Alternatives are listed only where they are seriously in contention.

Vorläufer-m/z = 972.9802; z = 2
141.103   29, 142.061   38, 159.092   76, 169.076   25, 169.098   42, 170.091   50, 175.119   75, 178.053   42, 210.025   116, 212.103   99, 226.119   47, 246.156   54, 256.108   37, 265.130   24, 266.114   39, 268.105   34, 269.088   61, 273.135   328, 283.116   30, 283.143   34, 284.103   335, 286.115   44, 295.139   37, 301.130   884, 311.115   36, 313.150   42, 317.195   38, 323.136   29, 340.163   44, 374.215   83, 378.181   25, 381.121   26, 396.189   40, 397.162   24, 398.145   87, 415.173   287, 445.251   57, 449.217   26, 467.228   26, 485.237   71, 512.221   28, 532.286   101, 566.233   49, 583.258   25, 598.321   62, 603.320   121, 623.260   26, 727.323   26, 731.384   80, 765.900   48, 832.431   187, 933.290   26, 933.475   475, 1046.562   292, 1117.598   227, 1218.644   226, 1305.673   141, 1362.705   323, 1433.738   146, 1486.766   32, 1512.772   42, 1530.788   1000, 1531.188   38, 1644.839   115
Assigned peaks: {"y1+": 175.119, "y2+": 246.156, "y3+": 317.195, "y4+": 374.215, "y5+": 445.251, "y6+": 532.286, "y7+": 603.320, "y8+": 731.384, "y9+": 832.431, "y10+": 933.475, "y11+": 1046.562, "y12+": 1117.598, "y13+": 1218.644, "y14+": 1305.673, "y15+": 1362.705, "y16+": 1433.738, "y17+": 1530.788, "y17++": 765.900, "y18+": 1644.839, "b2+": 301.130, "b3+": 415.173, "b4+": 512.221, "b5+": 583.258, "b7+": 727.323, "y17-H2O+": 1512.772, "b2-H2O+": 283.116, "b2-NH3+": 284.103, "b3-H2O+": 397.162, "b3-NH3+": 398.145, "b5-NH3+": 566.233, "b6-NH3+": 623.260, "a2+": 273.135, "int. PA-CO": 141.103, "int. PA": 169.098, "int. NP": 212.103, "int. PAG": 226.119, "int. PAGS": 313.150, "int. NPAG": 340.163, "int. PAGSTA": 485.237, "immonium W": 159.092}
Shortlist:
1) NWNPAGSTAITTQASAGAAR: 99%
Modified residues: none
Molecular formula: C81H129N27O29
Precursor error: +0.5 ppm
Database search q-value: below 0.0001
From protein: Pentacotripeptide-repeat region of PRORP domain-containing protein (LtaPh_1809200, A0A640KFG6)
Protein positions: 59-78
Taxon: Leishmania tarentolae
Observed mass: 1943.946 Da
Stretches of unproven order: N1-W2

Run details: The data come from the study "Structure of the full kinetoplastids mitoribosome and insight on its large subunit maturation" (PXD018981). Organisms in this study: Leishmania tarentolae and Trypanosoma cruzi cruzi. Protease: trypsin. Which instrument and fragmentation? Q Exactive and HCD.